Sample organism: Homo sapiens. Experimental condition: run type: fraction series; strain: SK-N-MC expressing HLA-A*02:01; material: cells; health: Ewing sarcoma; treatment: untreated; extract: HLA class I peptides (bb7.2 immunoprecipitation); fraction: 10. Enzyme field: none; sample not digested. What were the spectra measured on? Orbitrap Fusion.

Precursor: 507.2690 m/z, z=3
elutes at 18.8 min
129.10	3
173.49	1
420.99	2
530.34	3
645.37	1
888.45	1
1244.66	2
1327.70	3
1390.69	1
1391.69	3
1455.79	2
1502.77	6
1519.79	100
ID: KM[Oxidation]VEKDQDGGRKL, 90%
Elemental formula: C62H110N20O22S
Mass error: +1.8 ppm
Share of listed intensity explained: 88%
Backbone bonds with an ion: 5 of 12
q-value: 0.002
Measured neutral mass: 1518.785 Da
Order taken from the database: V3-K5, D6-Q7, G9-L13
Peak labels: {"y5": 530.34, "y6": 645.37, "y8": 888.45, "y11": 1244.66, "y12-CH4SO": 1327.70, "y12": 1391.69, "prec": 1519.79}